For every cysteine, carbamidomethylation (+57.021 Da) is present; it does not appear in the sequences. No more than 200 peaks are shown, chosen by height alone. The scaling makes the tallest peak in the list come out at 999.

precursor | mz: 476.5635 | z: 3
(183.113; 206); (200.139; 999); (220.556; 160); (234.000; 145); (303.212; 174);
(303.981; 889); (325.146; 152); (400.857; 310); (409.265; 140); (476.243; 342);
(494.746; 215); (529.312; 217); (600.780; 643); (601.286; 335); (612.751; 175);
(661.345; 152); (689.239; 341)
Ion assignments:
303.212 → y2 +KR
529.312 → y4 +PE
494.746 → y8²⁺
600.780 → y10²⁺ +PD
400.857 → y10³⁺
200.139 → a2
601.286 → y10²⁺ iso1
Putative peptide: NLPDDENTPEKR
Estimated confidence: fairly high
Modified residues: none
Theoretical neutral mass: 1426.6688 Da
Error: -0.1 ppm
Backbone bonds with an ion: 4 of 11
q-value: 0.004
Order not fixed by the main ion series: N1-L2, P3-D4, D5-T8, P9-E10, K11-R12

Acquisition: The origin of the sample is Danio rerio. Conditions of this sample: material: photoreceptor outer segments (retina); genotype: wild type sibling; time: adult, 5 months; extract: sucrose gradient enriched outer segments. The proteins had been digested by trypsin. MS2 spectra: HCD, acquired on Q Exactive HF.